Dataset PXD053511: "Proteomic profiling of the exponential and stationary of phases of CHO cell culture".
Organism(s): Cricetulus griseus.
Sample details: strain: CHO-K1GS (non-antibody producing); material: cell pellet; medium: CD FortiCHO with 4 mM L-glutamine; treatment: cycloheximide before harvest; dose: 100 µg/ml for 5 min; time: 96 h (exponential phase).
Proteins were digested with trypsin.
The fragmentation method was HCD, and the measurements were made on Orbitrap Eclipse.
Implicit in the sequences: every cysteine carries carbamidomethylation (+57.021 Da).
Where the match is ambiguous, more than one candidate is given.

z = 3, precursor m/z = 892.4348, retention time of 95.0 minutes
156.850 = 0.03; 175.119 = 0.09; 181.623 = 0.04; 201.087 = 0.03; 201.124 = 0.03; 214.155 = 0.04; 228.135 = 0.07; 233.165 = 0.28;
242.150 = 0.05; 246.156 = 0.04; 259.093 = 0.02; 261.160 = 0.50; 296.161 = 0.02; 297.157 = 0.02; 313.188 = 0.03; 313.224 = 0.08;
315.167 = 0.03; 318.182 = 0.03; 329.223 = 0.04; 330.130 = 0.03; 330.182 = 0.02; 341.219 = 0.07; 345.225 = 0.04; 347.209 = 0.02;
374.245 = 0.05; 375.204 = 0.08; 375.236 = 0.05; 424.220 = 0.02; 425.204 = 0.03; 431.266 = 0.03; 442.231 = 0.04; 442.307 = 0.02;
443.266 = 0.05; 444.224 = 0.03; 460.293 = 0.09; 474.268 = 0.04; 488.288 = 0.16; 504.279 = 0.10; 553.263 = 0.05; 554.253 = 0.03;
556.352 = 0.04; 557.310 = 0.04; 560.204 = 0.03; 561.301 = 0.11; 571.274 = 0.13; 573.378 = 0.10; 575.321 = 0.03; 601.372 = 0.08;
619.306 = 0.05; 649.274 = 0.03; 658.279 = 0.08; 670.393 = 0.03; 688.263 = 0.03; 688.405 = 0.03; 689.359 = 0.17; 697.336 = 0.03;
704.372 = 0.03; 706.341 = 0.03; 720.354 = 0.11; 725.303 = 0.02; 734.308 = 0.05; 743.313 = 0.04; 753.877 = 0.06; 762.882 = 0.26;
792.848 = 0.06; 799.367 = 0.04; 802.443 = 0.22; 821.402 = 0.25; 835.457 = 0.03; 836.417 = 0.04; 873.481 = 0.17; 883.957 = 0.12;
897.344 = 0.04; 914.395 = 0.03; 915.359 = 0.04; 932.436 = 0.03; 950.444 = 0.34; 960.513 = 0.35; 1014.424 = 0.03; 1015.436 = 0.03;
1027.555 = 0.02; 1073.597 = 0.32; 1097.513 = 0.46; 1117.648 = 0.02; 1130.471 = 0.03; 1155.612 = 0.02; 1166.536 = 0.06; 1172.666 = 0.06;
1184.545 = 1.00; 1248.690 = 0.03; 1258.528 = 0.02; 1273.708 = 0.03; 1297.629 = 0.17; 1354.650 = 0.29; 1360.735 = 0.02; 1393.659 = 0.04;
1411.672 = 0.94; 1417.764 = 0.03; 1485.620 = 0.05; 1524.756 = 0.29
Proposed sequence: QLAEEPMDTDQGSTVLSAIQSEVAR, confident
Modified residues: none | Monoisotopic mass: 2674.2756 Da | Precursor error: +2.6 ppm | Explained intensity: 24% | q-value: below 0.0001 | From protein: Ubiquitin carboxyl-terminal hydrolase (Uchl5, A0A9J7JQX5) | Species: Cricetulus griseus
Peaks accounted for:
* 175.119 = y1 +R
* 246.156 = y2 +A
* 345.225 = y3 +V
* 474.268 = y4 +E
* 561.301 = y5 +S
* 689.359 = y6 +Q
* 802.443 = y7 +I
* 873.481 = y8 +A
* 960.513 = y9 +S
* 1073.597 = y10 +L
* 1172.666 = y11 +V
* 1273.708 = y12 +T
* 1360.735 = y13 +S
* 1417.764 = y14 +G
* 242.150 = b2 +QL
* 313.188 = b3 +A
* 442.231 = b4 +E
* 571.274 = b5 +E
* 799.367 = b7 +PM
* 914.395 = b8 +D
* 1015.436 = b9 +T
* 1130.471 = b10 +D
* 1258.528 = b11 +Q
* 296.161 = b3-17
* 424.220 = b4-18
* 425.204 = b4-17
* 553.263 = b5-18
* 1485.620 = b14-18
* 214.155 = a2
* 330.130 = internal-AEE
* 560.204 = internal-PMDTD
* 688.263 = internal-PMDTDQ
Probably co-isolated: LFIGGLSFETTDESLR [z=2] - b2 261.160, b3 374.245, y3 375.236, b4 431.266, b5 488.288, y4 504.279, b6 601.372, y5 619.306, b7 688.405, y6 720.354, y7 821.402, y8 950.444, y9 1097.513, y10 1184.545, y11 1297.629, y12 1354.650, y13 1411.672, y14 1524.756